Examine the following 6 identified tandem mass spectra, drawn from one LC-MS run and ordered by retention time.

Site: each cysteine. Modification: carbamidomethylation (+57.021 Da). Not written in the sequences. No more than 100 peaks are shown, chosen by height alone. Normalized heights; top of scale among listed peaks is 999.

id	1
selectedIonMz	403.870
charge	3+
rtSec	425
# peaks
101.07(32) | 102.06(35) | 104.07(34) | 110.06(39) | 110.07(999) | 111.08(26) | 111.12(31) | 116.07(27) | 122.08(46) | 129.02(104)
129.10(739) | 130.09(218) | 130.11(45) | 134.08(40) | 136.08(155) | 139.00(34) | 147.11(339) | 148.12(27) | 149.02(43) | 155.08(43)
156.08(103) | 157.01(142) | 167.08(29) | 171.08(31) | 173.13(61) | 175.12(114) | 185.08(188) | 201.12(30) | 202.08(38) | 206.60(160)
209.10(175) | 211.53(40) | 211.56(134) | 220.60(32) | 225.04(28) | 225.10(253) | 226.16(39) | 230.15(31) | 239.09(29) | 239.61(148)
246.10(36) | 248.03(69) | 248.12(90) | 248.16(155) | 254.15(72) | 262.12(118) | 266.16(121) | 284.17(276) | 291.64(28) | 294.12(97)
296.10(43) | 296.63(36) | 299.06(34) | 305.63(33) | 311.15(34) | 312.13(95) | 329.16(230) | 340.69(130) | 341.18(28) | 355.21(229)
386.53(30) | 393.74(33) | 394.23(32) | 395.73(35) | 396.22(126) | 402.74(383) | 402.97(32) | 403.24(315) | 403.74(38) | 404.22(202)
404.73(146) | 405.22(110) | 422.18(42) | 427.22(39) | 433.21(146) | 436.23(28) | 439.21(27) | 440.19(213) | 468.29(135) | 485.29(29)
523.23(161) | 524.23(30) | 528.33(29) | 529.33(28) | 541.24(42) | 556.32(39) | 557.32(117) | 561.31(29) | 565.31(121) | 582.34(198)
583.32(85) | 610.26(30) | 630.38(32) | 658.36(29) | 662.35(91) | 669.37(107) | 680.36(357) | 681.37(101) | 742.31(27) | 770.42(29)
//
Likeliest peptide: HSSQTSNLAHK (firm, 99%)
Assignments: 147.11: y1 +K, 284.17: y2 +H, 355.21: y3 +A, 468.29: y4 +L, 582.34: y5 +N, 669.37: y6 +S, 770.42: y7 +T, 225.10: b2 +HS, 312.13: b3 +S, 440.19: b4 +Q, 220.60: b4++, 541.24: b5 +T, 742.31: b7 +SN, 129.10: y1-H2O, 130.09: y1-NH3, 266.16: y2-H2O, 565.31: y5-NH3, 294.12: b3-H2O, 422.18: b4-H2O, 523.23: b5-H2O, 262.12: b5-H2O++, 610.26: b6-H2O, 305.63: b6-H2O++, 202.08: internal SN, 209.10: internal AH, 101.07: imm(Q), 110.07: imm(H), 111.08: imm(H) M+1, 130.11: y1-H2O M+1, 148.12: y1 M+1, 524.23: b5-H2O M+1

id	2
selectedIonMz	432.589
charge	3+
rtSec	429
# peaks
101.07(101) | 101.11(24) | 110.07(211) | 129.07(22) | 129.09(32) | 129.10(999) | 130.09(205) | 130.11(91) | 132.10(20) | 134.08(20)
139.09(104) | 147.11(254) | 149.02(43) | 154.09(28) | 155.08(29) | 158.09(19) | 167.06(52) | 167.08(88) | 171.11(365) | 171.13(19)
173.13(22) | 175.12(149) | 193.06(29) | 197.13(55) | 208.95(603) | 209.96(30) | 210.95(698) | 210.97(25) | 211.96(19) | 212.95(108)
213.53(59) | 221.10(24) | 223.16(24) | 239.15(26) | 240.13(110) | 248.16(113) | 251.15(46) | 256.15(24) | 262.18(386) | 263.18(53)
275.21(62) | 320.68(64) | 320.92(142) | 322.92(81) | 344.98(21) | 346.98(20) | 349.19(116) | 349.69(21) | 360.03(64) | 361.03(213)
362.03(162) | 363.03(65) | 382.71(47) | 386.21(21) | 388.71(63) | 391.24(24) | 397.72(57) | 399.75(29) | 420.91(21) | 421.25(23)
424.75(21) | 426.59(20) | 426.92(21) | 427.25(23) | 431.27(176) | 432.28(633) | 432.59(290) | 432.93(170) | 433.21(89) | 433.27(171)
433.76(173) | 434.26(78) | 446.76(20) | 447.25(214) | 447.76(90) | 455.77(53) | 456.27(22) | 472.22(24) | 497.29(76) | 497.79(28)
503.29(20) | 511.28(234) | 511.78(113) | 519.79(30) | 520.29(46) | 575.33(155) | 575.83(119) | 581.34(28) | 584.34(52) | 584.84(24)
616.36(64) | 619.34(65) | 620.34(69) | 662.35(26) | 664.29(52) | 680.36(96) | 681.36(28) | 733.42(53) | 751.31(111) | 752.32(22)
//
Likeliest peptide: RRPEASPVQKK (good, 95%)
Assignments: 147.11: y1 +K, 275.21: y2 +K, 349.19: b6++, 397.72: b7++ +P, 447.25: b8++ +V, 511.28: b9++ +Q, 575.33: b10++ +K, 129.10: y1-H2O, 130.09: y1-NH3, 680.36: b6-NH3, 388.71: b7-H2O++, 426.59: precursor-H2O+++, 426.92: precursor-NH3+++, 432.59: precursor+++, 101.07: imm(Q), 101.11: imm(K), 130.11: y1-H2O M+1, 349.69: b6++ M+1, 427.25: precursor-NH3+++ M+1, 432.93: precursor+++ M+1, 447.76: b8++ M+1, 511.78: b9++ M+1, 681.36: b6-NH3 M+1

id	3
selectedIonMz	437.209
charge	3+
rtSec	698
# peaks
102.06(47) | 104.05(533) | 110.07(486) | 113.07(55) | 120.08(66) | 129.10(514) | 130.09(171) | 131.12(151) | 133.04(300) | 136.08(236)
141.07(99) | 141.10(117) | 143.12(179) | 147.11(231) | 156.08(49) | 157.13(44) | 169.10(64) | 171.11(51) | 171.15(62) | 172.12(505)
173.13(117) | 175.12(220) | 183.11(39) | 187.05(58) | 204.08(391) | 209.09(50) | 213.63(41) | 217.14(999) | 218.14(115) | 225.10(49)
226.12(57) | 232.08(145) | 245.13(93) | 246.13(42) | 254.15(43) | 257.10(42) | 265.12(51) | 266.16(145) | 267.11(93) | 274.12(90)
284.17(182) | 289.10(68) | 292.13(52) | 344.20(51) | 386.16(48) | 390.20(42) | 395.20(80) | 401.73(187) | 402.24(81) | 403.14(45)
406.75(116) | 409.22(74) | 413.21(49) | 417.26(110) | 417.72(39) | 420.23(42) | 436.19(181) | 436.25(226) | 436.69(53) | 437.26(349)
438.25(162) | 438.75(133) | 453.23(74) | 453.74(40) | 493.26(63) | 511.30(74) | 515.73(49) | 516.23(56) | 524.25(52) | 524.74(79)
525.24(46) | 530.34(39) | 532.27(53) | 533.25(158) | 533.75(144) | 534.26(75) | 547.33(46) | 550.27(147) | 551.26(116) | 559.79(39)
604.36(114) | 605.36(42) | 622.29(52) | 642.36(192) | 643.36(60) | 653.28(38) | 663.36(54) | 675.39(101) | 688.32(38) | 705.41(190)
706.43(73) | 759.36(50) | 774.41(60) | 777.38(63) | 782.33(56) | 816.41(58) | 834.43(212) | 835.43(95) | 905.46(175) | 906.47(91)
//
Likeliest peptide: MLCAGNLHEHK (firm, 99%)
Assignments: 147.11: y1 +K, 284.17: y2 +H, 413.21: y3 +E, 550.27: y4 +H, 663.36: y5 +L, 834.43: y7 +GN, 417.72: y7++, 905.46: y8 +A, 453.23: y8++, 533.25: y9++ +C, 245.13: b2 +ML, 129.10: y1-H2O, 130.09: y1-NH3, 266.16: y2-H2O, 395.20: y3-H2O, 532.27: y4-H2O, 816.41: y7-H2O, 524.25: y9-H2O++, 524.74: y9-NH3++, 217.14: a2, 289.10: internal CAG, 403.14: internal CAGN, 102.06: imm(E), 104.05: imm(M), 110.07: imm(H), 133.04: imm(C(cam)), 218.14: a2 M+1, 453.74: y8++ M+1, 525.24: y9-NH3++ M+1, 533.75: y9++ M+1, 534.26: y9++ M+2, 835.43: y7 M+1, 906.47: y8 M+1

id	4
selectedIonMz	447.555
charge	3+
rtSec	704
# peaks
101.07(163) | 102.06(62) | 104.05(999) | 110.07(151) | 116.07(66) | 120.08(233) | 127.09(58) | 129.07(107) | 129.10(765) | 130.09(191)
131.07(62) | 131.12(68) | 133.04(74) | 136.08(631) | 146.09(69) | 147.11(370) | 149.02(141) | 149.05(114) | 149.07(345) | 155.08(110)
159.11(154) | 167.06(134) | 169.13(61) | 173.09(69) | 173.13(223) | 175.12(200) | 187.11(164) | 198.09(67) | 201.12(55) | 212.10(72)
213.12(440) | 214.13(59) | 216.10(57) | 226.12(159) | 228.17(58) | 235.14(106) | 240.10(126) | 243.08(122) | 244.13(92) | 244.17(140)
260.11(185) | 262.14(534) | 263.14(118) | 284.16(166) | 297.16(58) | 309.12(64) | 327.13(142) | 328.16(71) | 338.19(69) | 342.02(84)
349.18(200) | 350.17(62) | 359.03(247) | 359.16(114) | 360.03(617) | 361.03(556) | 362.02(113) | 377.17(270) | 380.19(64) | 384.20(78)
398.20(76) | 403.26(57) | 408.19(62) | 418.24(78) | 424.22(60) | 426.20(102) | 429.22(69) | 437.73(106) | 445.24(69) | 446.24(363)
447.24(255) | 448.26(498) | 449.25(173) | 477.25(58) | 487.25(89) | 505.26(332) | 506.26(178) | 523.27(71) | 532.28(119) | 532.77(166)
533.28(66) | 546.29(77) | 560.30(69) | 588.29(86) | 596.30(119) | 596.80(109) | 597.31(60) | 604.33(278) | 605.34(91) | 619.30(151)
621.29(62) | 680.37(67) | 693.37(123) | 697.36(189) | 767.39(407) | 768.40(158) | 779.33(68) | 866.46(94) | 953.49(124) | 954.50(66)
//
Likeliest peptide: MQQSVYVKDDK (firm, 99%)
Assignments: 147.11: y1 +K, 262.14: y2 +D, 377.17: y3 +D, 505.26: y4 +K, 604.33: y5 +V, 767.39: y6 +Y, 384.20: y6++, 866.46: y7 +V, 953.49: y8 +S, 477.25: y8++, 260.11: b2 +MQ, 129.10: y1-H2O, 130.09: y1-NH3, 244.13: y2-H2O, 359.16: y3-H2O, 487.25: y4-H2O, 532.28: y9-H2O++, 532.77: y9-NH3++, 596.30: y10-H2O++, 243.08: b2-NH3, 350.17: internal SVY, 506.26: internal YVKD, 101.07: imm(Q), 104.05: imm(M), 136.08: imm(Y), 263.14: y2 M+1, 533.28: y9-NH3++ M+1, 605.34: y5 M+1, 768.40: y6 M+1, 954.50: y8 M+1

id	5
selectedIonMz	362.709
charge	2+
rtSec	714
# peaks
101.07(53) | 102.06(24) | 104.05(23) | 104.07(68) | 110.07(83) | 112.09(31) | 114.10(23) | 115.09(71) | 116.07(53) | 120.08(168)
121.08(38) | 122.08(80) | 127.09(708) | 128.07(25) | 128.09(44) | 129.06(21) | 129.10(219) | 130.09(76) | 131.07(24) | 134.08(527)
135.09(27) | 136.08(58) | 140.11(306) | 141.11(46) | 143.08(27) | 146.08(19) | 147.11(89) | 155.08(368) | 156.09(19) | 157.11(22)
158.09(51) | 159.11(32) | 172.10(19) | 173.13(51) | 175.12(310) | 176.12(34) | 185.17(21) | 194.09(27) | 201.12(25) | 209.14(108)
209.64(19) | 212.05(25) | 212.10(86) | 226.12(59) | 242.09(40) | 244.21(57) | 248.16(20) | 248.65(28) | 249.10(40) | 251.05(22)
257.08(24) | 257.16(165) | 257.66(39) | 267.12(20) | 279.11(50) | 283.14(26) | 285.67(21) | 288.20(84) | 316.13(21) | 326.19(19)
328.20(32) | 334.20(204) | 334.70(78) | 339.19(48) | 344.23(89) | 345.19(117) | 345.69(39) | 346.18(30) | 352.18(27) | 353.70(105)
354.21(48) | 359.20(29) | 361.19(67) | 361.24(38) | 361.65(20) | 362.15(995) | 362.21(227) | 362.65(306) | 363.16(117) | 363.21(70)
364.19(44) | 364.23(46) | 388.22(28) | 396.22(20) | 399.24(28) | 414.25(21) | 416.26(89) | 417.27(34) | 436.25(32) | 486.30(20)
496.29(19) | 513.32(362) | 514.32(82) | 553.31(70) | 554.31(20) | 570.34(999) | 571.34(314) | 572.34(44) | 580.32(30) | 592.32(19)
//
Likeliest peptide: GPGPQLR (firm, 98%)
Assignments: 175.12: y1 +R, 288.20: y2 +L, 416.26: y3 +Q, 513.32: y4 +P, 257.16: y4++, 570.34: y5 +G, 285.67: y5++, 334.20: y6++ +P, 155.08: b2 +GP, 212.10: b3 +G, 157.11: y1-H2O, 158.09: y1-NH3, 399.24: y3-NH3, 496.29: y4-NH3, 248.65: y4-NH3++, 553.31: y5-NH3, 194.09: b3-H2O, 127.09: a2, 353.70: precursor-H2O++, 226.12: internal PQ, 283.14: internal GPQ, 396.22: internal GPQL, 101.07: imm(Q), 112.09: imm(R-NH3), 128.09: a2 M+1, 156.09: b2 M+1, 176.12: y1 M+1, 257.66: y4++ M+1, 334.70: y6++ M+1, 354.21: precursor-H2O++ M+1, 514.32: y4 M+1, 554.31: y5-NH3 M+1, 571.34: y5 M+1, 572.34: y5 M+2

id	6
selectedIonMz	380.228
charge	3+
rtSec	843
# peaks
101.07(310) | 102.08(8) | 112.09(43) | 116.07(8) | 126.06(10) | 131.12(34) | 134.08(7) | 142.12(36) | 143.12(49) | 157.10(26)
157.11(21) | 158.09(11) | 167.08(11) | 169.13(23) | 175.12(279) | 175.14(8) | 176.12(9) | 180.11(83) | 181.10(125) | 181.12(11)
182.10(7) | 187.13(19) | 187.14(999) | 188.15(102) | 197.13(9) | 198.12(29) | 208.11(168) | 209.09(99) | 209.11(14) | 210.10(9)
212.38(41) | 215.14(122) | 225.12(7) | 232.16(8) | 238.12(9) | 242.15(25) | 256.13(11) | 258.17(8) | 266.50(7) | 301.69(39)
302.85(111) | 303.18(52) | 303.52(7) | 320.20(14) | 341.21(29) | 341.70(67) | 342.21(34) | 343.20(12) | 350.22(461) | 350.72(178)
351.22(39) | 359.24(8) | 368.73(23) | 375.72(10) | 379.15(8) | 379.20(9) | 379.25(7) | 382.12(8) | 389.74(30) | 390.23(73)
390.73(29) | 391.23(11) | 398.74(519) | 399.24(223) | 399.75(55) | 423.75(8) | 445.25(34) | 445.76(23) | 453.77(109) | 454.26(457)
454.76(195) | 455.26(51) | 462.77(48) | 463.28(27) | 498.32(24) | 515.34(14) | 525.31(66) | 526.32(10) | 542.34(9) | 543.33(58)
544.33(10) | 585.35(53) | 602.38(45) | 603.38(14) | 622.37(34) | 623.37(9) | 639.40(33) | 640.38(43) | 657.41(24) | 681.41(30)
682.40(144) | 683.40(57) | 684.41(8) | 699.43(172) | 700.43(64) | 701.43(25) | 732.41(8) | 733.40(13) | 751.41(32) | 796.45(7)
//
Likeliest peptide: TLQPPSALRR (firm, 99%)
Assignments: 175.12: y1 +R, 515.34: y4 +ALR, 258.17: y4++, 602.38: y5 +S, 301.69: y5++, 699.43: y6 +P, 350.22: y6++, 398.74: y7++ +P, 462.77: y8++ +Q, 215.14: b2 +TL, 343.20: b3 +Q, 157.11: y1-H2O, 158.09: y1-NH3, 498.32: y4-NH3, 585.35: y5-NH3, 681.41: y6-H2O, 682.40: y6-NH3, 341.21: y6-H2O++, 341.70: y6-NH3++, 389.74: y7-H2O++, 390.23: y7-NH3++, 453.77: y8-H2O++, 454.26: y8-NH3++, 197.13: b2-H2O, 187.14: a2, 238.12: internal PSA-H2O, 242.15: internal LQ, 256.13: internal PSA, 525.31: internal PSALR, 622.37: internal PPSALR, 101.07: imm(Q), 112.09: imm(R-NH3), 102.08: imm(Q) M+1, 176.12: y1 M+1, 188.15: a2 M+1, 342.21: y6-NH3++ M+1, 350.72: y6++ M+1, 351.22: y6++ M+2, 390.73: y7-NH3++ M+1, 391.23: y7-NH3++ M+2, 399.24: y7++ M+1, 399.75: y7++ M+2, 454.76: y8-NH3++ M+1, 455.26: y8-NH3++ M+2, 463.28: y8++ M+1, 526.32: internal PSALR M+1, 603.38: y5 M+1, 623.37: internal PPSALR M+1, 683.40: y6-NH3 M+1, 684.41: y6-NH3 M+2, 700.43: y6 M+1

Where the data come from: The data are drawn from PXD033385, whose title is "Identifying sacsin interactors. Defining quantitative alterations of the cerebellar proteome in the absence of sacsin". Species listed for the study: Homo sapiens and Mus musculus. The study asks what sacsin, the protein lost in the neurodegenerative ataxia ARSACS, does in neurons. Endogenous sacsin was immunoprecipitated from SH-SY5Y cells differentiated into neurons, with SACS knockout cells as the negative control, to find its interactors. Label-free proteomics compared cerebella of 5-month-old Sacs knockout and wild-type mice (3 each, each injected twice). Sample details: strain: SH-SY5Y; material: SH-SY5Y cells differentiated into neurons; genotype: SACS knockout; treatment: anti-sacsin immunoprecipitation; extract: sacsin immunoprecipitation eluate; method: Q Exactive HF. The proteins underwent trypsin digestion. The spectra were recorded with HCD fragmentation.